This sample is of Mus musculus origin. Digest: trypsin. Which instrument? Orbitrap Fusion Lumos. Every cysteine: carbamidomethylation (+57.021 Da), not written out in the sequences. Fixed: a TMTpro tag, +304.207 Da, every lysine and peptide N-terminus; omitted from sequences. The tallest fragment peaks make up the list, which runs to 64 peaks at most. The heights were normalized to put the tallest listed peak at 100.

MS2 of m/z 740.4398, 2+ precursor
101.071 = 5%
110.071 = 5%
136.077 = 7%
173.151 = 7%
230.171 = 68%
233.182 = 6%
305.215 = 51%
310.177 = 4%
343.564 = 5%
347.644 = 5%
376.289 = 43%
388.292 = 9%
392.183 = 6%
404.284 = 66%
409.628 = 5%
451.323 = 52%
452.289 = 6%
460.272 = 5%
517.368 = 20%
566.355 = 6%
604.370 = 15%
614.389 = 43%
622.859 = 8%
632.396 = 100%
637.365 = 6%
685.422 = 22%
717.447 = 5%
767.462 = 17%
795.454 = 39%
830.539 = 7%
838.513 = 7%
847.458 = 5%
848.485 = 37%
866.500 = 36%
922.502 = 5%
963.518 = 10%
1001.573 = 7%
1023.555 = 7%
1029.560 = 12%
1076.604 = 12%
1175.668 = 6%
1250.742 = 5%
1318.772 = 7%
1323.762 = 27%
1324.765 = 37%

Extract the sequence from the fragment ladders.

The uncharged mass of the precursor at m/z 740.4398 (2+) is 1478.865 Da.

y series, reading in from the C-terminus, initial value water plus a proton (19.018):
y1 451.323: +432.305 = K(+304.21)
y2 614.389: +163.066 = Y
y3 685.422: +71.033 = A
y4 848.485: +163.063 = Y
y5 963.518: +115.033 = D
y6 1076.604: +113.086 = L/I
Final y -> MH+: 403.27 = V with the terminal +304.21

The b series is read from the N-terminus and starts from a proton (1.007):
b1 404.284: +403.277 = V with the terminal +304.21
b2 517.368: +113.084 = L/I
b3 632.396: +115.028 = D
b4 795.454: +163.058 = Y
b5 866.500: +71.046 = A
b6 1029.560: +163.060 = Y
Step from the final b ion to the whole peptide (MH+ - H2O): 432.30 = K(+304.21)

Answer: the peptide is VLDYAYK, with calculated mass 1478.863 Da. The mass differences alone cannot distinguish L from I.

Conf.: 0.99
Fragment assignments:
ion	m/z
b3	632.396
b1	404.284
y1	451.323
intact tag	305.215
a1	376.289
y2	614.389
b4	795.454
y4	848.485
b5	866.500
y3	685.422
b2	517.368
a4	767.462
y6	1076.604
b6	1029.560
y5	963.518
imm. Y	136.077
internal LDY	392.183